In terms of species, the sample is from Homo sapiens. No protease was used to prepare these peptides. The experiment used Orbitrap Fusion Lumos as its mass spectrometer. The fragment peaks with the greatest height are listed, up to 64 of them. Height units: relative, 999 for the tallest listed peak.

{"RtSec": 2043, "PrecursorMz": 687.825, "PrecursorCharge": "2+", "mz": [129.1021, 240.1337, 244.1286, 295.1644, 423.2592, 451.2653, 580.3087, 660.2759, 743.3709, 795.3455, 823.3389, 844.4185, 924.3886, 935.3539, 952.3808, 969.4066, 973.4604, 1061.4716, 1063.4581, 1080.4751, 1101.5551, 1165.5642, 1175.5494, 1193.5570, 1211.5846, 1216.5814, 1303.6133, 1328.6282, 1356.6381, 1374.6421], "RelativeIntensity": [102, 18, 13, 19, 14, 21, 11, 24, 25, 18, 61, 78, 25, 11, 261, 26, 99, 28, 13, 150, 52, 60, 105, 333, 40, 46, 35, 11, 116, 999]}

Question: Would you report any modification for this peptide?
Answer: No modification to report.

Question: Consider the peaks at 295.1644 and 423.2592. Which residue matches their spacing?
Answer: The step is 128.0948; lysine (K) has residue mass 128.0950 and matches it.

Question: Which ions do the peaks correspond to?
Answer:
- 295.16: y(2)
- 423.26: y(3)
- 660.28: b(5)
- 823.34: b(6)
- 952.38: b(7)
- 1080.48: b(8)
- 1193.56: b(9)
- 935.35: b(7)-NH3
- 1063.46: b(8)-NH3
- 1175.55: b(9)-H2O
- 795.35: a(6)
- 924.39: a(7)
- 1165.56: a(9)

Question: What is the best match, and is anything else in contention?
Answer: REMENYEKIY (very strong, 99%)

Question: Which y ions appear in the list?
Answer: y2 and y3.

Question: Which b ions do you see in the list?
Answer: b5, b6, b7, b8 and b9.